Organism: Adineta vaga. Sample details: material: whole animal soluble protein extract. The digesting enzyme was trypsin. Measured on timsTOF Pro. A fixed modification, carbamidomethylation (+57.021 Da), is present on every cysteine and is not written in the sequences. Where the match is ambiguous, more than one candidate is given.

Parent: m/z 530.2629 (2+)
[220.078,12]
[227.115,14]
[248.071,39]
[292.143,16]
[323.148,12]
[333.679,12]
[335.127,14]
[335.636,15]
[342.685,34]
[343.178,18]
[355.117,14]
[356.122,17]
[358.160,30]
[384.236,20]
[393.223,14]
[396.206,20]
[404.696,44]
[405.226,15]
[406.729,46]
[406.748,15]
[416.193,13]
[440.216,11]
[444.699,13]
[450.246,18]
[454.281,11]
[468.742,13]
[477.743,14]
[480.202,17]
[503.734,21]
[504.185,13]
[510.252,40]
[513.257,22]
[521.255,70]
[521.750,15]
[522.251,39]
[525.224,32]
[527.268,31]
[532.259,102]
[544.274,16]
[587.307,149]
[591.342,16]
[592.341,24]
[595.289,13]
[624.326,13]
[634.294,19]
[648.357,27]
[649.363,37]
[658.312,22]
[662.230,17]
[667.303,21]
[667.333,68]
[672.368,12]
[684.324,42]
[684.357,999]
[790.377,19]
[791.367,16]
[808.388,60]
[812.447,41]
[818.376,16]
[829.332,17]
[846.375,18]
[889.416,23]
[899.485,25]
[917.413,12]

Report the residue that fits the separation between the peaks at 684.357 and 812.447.
For a gap of 128.090, the match is lysine (K), with residue mass 128.095.

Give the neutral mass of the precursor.
By the relation M = (m/z − 1.00728) × 2, M is 1058.511 Da.

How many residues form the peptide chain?
Peptide length = 9 residues.

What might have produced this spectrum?
CSKPGHFAR (98%)

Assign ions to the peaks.
a2 220.078; b2 248.071; int PGH 292.143; y6^2+ 342.685; b3-H2O 358.160; y3 393.223; y7^2+ 406.729; y8^2+ 450.246; y4-NH3 513.257; parent-H2O^2+ 521.255; parent-NH3^2+ 521.750; y5 587.307; b6 667.303; y6-NH3 667.333; y6 684.357; y7 812.447; y8 899.485

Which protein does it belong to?
CCHC-type domain-containing protein (XAT740_LOCUS21776, A0A814TUF3, Adineta ricciae), residues 145 to 153 (other genes whose proteins hold it: 5).

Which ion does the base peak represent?
m/z 684.357 is due to y6, that is, the last 6 residues (PGHFAR), charge 1+.

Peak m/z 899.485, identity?
m/z: 899.485 | Ion: y8 | Description: the last 8 residues (SKPGHFAR), charge 1+